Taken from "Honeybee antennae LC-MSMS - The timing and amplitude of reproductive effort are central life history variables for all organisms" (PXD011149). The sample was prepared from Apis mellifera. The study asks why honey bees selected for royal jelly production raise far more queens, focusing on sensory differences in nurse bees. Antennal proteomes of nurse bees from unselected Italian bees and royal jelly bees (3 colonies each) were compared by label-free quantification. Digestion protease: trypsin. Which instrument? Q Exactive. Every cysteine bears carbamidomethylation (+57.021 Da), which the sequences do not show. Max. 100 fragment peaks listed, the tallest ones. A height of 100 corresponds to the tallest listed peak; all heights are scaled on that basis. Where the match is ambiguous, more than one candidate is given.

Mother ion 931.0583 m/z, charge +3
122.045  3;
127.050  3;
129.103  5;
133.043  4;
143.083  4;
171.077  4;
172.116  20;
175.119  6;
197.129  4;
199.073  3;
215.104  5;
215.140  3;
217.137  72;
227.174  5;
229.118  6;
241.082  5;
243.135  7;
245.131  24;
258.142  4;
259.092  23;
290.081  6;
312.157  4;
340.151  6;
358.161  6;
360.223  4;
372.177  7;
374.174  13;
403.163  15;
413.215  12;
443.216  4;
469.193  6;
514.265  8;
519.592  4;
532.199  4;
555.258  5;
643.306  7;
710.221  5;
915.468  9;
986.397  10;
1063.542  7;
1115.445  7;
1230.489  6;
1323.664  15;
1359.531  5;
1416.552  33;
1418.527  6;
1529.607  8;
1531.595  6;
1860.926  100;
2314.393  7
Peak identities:
| m/z | ion |
|---|---|
| 413.215 | y3 +HEK |
| 514.265 | y4 +T |
| 643.306 | y5 +E |
| 1230.489 | y10 |
| 1359.531 | y11 +E |
| 1416.552 | y12 +G |
| 245.131 | b2 +ML |
| 374.174 | b3 +E |
| 129.103 | y1-H2O |
| 258.142 | y2-H2O |
| 217.137 | a2 |
| 340.151 | internal-EEV-H2O |
| 358.161 | internal-EEV |
| 372.177 | internal-LEE |
| 403.163 | internal-ELC |
| 133.043 | imm(C(cam)) |
Peptide: MLEEVEELCELGEDENNDETHEK
Assignment confidence: 0.90
Mods: only the fixed ones
Chemical formula: C112H175N29O50S2
Calculated monoisotopic mass: 2790.1484 Da
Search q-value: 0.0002
Observed mass: 2790.153 Da